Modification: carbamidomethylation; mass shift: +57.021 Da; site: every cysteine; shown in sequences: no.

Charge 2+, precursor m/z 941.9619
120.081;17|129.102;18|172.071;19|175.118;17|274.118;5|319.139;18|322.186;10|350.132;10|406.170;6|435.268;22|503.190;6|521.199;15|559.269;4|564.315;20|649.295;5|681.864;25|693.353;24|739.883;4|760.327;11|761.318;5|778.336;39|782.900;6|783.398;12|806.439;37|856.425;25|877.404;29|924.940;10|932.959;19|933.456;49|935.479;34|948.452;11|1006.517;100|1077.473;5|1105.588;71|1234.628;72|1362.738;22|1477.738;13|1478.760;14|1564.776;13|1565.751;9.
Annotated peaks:
- y1, 175.118
- y2, 322.186
- y3, 435.268
- y4, 564.315
- y5, 693.353
- y6, 806.439
- y7, 935.479
- y8, 1006.517
- y9, 1105.588
- y10, 1234.628
- y11, 1362.738
- y11++, 681.864
- y12, 1477.738
- y13, 1564.776
- y13++, 782.900
- y14++, 856.425
- b2, 172.071
- b3, 319.139
- b4, 406.170
- b5, 521.199
- b6, 649.295
- b7, 778.336
- b8, 877.404
- b9, 948.452
- b10, 1077.473
- b5-H2O, 503.190
- b7-H2O, 760.327
- b7-NH3, 761.318
- prec-H2O++, 932.959
- prec-NH3++, 933.456
- internal FSD, 350.132
- F immonium, 120.081
Candidates, best first:
  GNFSDKEVAELEEIFR, probability 99%
Chemical formula: C83H127N21O29
Calculated monoisotopic mass: 1881.9109 Da
Error: -0.9 ppm
Protein: T-cell surface glycoprotein CD1b (CD1B, P29016)
Residues: 74-89
Organism: Homo sapiens
Precursor neutral mass: 1881.909 Da
Residues whose order the peaks leave open: G1-N2

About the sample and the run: This sample is of Homo sapiens origin. The digesting enzyme was trypsin. MS/MS fragmentation: HCD.